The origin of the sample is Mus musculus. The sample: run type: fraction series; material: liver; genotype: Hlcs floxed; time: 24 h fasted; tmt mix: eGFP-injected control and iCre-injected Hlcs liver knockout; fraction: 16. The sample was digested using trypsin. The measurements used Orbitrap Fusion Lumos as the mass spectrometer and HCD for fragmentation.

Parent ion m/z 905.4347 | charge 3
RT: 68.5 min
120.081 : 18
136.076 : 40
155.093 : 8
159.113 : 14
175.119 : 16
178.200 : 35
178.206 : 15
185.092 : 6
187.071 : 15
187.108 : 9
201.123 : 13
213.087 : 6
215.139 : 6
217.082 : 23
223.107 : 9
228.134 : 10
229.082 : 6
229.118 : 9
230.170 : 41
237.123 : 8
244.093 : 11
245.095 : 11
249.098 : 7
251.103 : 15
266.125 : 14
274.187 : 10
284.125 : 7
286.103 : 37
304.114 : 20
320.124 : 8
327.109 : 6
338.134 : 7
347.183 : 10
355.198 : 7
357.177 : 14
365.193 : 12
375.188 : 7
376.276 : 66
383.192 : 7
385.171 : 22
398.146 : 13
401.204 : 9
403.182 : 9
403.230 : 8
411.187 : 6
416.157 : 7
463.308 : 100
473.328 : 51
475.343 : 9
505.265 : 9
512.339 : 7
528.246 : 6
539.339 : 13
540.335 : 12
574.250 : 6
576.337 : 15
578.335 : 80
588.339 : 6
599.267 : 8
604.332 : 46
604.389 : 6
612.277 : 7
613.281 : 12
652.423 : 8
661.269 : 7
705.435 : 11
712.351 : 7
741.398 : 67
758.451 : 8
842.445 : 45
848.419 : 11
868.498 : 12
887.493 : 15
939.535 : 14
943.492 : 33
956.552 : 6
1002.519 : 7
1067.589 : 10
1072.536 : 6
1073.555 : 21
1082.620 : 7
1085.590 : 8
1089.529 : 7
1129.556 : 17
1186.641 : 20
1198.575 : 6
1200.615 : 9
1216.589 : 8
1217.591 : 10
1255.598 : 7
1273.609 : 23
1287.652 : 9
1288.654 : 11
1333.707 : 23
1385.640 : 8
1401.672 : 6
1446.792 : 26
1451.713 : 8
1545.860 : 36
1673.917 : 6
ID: TDSVVDLFSYSVQGSGETTYDSK(+229.16) (very high, 99%)
Mods: a TMT 6/10/11-plex tag on K23
Molecular formula: C115[13C]4H181N26[15N]O45
Error: +0.5 ppm
Bonds covered: 14 of 22
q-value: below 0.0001
Species: Mus musculus
Ions assigned:
y2 463.308
y3 578.335
y4 741.398
y1 376.276
y5 842.445
tag ion 230.170
Y immonium 136.076
b3-H2O 286.103
y6 943.492
y10 1273.609
b2 217.082
b4-H2O 385.171
b3 304.114
F immonium 120.081
y8 1129.556
int(SY) 251.103
int(GE) 187.071
int(SV-CO) 159.113
int(DL-CO) 201.123
int(VQ) 228.134
y9 iso1 1217.591
int(SV) 187.108
b4 403.182
int(DSVV) 401.204
int(DL) 229.118
int(SY-CO) 223.107
y9 1216.589
int(SYS-H2O) 320.124
b6-H2O 599.267
a4 375.188
y10-H2O 1255.598
int(SYS) 338.134
b7-H2O 712.351
y11 1401.672
y9-H2O 1198.575
y7 1072.536